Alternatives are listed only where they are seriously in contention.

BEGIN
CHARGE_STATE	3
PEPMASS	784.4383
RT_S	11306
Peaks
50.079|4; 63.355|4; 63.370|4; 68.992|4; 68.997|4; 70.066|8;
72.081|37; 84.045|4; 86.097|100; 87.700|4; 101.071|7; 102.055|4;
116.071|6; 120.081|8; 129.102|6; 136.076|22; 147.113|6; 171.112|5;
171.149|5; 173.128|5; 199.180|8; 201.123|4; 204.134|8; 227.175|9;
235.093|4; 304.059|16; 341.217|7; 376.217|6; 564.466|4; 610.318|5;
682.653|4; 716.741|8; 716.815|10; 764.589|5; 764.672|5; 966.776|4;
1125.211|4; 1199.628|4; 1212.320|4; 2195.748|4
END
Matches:
1) IINISSLVAYQGGLNVVAYSAAK [60%]
Measured neutral mass: 2350.293 Da
Fragment assignments:
- 72.08: Imm-V
- 84.05: Imm-Q-NH3
- 86.10: Imm-L/I
- 101.07: Imm-Q
- 129.10: y1-H2O
- 136.08: Imm-Y
- 147.11: y1
- 171.11: int. VA
- 199.18: a2
- 201.12: y2-NH3
- 227.18: b2
- 341.22: b3
- 376.22: y4
- 610.32: y6

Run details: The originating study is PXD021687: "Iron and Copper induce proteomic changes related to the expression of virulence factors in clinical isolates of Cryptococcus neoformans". Material from Cryptococcus neoformans VNI was analysed. Sample conditions: strain: clinical isolate 2807 (VNI); material: cytoplasmic protein extract of yeast cells; medium: minimal medium. Cleavage enzyme: trypsin. The mass spectrometer was Q Exactive HF.